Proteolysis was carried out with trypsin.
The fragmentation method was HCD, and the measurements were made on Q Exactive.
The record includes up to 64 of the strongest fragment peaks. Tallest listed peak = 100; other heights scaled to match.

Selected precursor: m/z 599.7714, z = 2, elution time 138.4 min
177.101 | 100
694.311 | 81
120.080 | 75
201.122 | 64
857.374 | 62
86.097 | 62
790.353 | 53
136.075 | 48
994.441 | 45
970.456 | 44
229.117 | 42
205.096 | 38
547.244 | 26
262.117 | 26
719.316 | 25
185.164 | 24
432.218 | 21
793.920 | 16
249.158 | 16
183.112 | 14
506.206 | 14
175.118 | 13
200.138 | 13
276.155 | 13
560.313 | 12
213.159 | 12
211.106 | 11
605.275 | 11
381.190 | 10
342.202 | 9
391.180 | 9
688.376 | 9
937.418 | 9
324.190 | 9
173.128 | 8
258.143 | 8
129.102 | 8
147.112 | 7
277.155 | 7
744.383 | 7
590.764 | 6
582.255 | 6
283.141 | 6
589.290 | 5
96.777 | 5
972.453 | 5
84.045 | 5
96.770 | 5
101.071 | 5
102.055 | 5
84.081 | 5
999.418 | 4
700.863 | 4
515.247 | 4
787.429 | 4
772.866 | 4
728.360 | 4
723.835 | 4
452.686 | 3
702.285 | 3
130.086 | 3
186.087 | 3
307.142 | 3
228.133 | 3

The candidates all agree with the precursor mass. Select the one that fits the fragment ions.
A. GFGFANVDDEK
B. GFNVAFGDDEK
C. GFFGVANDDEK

It's A: GFGFANVDDEK.

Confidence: 0.99
Labelled peaks:
y1: 147.112
y2: 276.155
y3: 391.180
y4: 506.206
y5: 605.275
y6: 719.316
y7: 790.353
y8: 937.418
y9: 994.441
b2: 205.096
b3: 262.117
y1-H2O: 129.102
y1-NH3: 130.086
y2-H2O: 258.143
y6-NH3: 702.285
a2: 177.101
prec-H2O++: 590.764
E-H2O immonium: 84.045
K-NH3 immonium: 84.081
E immonium: 102.055
F immonium: 120.080
Probably co-isolated: EVLYFDQER, charge 2, m/z 599.79; its peaks: y1 175.118, b2 229.117, b3 342.202, y3 432.218, y4 547.244, y5 694.311, y6 857.374, y7 970.456